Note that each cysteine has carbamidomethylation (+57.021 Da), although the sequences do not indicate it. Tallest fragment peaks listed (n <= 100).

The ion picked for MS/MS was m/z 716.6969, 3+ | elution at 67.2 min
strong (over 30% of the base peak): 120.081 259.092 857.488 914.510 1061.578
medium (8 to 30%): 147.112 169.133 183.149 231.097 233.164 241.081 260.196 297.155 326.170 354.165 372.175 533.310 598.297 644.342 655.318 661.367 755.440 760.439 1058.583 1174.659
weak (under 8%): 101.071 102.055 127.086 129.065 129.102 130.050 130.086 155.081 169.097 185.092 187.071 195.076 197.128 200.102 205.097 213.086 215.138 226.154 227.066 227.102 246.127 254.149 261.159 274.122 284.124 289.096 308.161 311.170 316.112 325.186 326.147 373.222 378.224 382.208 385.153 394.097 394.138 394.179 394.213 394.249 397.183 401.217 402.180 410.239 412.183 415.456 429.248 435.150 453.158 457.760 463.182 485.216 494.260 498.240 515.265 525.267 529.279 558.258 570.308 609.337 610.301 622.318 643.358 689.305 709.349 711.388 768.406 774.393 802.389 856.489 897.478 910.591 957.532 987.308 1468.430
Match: [Gln->pyro-Glu]-QDEPIDPAQITTTPNNAVLK (confidence 0.90)
Elemental formula: C93H150N24O34 | Mass error: -2.7 ppm | Share of listed intensity explained: 11% | Precursor neutral mass: 2147.069 Da
Assignments: 147.112 -> y1, 260.196 -> y2, 755.440 -> y7, 378.224 -> y7²⁺, 856.489 -> y8, 957.532 -> y9, 1058.583 -> y10, 227.066 -> b2, 453.158 -> b4, 129.102 -> y1-H2O, 130.086 -> y1-NH3, 435.150 -> b4-H2O, 101.071 -> Q immonium, 102.055 -> E immonium
Probable co-eluting peptide: EEIFGPVQCILK, charge 2, m/z 716.88; its peaks: 259.092 -> b2, 372.175 -> b3, 533.310 -> y4, 661.367 -> y5, 760.439 -> y6, 857.488 -> y7, 914.510 -> y8, 1061.578 -> y9, 1174.659 -> y10

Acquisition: The origin of the sample is Schistosoma mansoni. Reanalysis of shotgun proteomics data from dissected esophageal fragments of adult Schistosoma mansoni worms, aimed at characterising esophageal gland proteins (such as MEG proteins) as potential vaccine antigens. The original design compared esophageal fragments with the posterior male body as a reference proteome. Conditions of this sample: material: esophageal fragment of adult worm; time: adult, 45 days after mouse infection. The proteins underwent trypsin digestion. Recorded on Q Exactive HF.